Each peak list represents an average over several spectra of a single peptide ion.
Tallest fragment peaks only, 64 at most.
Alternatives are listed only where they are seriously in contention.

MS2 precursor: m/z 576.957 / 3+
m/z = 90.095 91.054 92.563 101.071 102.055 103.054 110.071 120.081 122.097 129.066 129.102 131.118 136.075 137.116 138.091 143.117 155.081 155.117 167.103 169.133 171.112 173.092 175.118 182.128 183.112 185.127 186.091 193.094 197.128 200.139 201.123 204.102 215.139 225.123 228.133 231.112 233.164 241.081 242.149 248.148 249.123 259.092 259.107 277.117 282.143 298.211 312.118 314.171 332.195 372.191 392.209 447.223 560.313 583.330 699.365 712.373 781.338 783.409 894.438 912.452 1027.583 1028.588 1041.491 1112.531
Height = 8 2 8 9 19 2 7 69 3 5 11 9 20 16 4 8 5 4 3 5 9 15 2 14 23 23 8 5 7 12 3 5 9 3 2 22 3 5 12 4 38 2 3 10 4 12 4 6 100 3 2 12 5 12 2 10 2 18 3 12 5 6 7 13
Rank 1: EFIQVAEEAEK[+8.0142]DFR[+10.0083] - 0.99
Modifications: a heavy SILAC label on K11 and a heavy SILAC label on R14 | Calculated monoisotopic mass: 1727.8485 Da | Intensity explained: 59% | Backbone bonds with an ion: 10 of 13 | Protein: Phosphoserine aminotransferase (serC, P23721) | Protein positions: 45-58
Fragment assignments:
101.071  imm(Q)
102.055  a1
120.081  imm(F)
143.117  int VA-28
171.112  int VA
185.127  y1
200.139  int QV-28
228.133  int QV
241.081  int EE-18
242.149  int IQ
249.123  a2
259.092  int EE
259.107  b2-18
277.117  b2
332.195  y2
372.191  b3-18
392.209  y6(2+)
447.223  y3
583.330  y4
712.373  y5
783.409  y6
894.438  y7-18
912.452  y7
1041.491  y8
1112.531  y9

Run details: Source organism: Escherichia coli. Fragmentation type: HCD.